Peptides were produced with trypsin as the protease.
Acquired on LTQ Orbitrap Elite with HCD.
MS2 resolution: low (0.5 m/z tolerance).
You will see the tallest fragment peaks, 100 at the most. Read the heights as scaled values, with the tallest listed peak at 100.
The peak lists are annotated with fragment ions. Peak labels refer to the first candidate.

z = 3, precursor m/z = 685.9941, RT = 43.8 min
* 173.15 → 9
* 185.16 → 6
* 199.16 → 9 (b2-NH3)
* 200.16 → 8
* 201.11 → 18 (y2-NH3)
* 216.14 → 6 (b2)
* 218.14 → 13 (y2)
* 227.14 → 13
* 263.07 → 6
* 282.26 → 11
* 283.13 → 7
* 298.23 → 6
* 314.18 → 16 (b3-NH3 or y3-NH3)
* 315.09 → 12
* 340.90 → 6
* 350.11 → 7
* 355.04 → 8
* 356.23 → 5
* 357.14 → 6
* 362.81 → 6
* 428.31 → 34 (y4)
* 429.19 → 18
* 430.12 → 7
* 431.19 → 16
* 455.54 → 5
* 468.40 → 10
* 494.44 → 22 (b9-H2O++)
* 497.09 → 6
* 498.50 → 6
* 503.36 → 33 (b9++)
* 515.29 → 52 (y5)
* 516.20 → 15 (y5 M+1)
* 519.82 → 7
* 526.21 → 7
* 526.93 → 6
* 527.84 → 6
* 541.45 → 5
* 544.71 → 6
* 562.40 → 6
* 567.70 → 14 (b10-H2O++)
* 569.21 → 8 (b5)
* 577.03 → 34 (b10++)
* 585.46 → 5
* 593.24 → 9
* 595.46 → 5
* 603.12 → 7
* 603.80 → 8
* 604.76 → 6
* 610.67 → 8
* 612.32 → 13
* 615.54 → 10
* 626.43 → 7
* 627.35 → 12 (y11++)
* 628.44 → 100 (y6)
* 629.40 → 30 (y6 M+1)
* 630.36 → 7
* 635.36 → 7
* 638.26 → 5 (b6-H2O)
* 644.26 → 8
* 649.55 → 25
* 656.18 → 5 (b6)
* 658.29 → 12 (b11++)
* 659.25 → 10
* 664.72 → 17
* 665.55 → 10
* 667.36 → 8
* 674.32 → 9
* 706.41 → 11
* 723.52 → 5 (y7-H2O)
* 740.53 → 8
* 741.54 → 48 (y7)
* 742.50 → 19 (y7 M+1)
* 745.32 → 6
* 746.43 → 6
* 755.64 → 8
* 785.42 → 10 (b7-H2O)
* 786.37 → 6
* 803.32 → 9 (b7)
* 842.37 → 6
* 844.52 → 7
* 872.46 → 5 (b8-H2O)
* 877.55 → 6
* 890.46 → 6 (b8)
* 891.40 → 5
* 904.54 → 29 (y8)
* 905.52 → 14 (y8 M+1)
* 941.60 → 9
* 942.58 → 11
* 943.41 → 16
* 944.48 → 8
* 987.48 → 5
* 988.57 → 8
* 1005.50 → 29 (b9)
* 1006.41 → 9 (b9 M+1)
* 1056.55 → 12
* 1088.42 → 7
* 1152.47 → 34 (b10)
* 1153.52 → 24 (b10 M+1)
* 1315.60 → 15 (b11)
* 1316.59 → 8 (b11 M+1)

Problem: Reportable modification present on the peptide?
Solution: Yes. To be listed: oxidation on M10.

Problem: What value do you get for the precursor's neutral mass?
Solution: Using (m/z − 1.00728) × 3, the mass is 2054.960 Da.

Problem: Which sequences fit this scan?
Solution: NTDHTSFSDM[Oxidation]YLLSPLAK (confidence 99%)

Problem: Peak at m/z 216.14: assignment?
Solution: Peak m/z 216.14 -> b2: the first 2 residues (NT), charge 1+.

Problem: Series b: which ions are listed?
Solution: b2, b5, b6, b7, b8, b9, b10 and b11.

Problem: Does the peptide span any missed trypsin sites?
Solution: There are none.

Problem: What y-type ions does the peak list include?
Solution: y2, y4, y5, y6, y7, y8 and y11.